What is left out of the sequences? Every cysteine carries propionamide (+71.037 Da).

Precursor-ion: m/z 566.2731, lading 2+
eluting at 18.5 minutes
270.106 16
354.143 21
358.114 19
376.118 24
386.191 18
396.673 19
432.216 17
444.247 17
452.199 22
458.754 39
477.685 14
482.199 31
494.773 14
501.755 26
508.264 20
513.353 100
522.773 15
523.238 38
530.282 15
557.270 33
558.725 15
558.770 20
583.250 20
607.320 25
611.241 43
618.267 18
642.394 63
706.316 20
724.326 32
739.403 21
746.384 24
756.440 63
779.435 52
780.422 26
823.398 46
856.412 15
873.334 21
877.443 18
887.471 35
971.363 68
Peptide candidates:
1) EDMNEPLKR (99%)
Mods: none
Calculated mass: 1130.5390 Da
Precursor mass error: -6.5 ppm
From protein: CLIP-associating protein 2 (CLASP2, O75122)
Location: 957-965
Protein's organism: Homo sapiens
Termini: one end was not made by the enzyme
Peak labels:
270.106 16 n/a
354.143 21 n/a
358.114 19 b3-H2O
376.118 24 b3
386.191 18 n/a
396.673 19 n/a
432.216 17 n/a
444.247 17 y7²⁺
452.199 22 n/a
458.754 39 n/a
477.685 14 n/a
482.199 31 n/a
494.773 14 n/a
501.755 26 y8²⁺
508.264 20 n/a
513.353 100 y4
522.773 15 n/a
523.238 38 n/a
530.282 15 n/a
557.270 33 prec-H2O²⁺
558.725 15 n/a
558.770 20 n/a
583.250 20 n/a
607.320 25 n/a
611.241 43 n/a
618.267 18 n/a
642.394 63 y5
706.316 20 n/a
724.326 32 n/a
739.403 21 y6-NH3
746.384 24 n/a
756.440 63 y6
779.435 52 n/a
780.422 26 n/a
823.398 46 n/a
856.412 15 n/a
873.334 21 n/a
877.443 18 n/a
887.471 35 y7
971.363 68 n/a

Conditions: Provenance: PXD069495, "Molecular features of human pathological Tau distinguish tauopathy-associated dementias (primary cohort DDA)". The biological material was derived from Homo sapiens. The sample: material: cerebral cortex; clinical group: Alzheimer disease; extract: sarkosyl-insoluble fraction. The sample was digested using trypsin. Measurements were performed with timsTOF Pro as the instrument.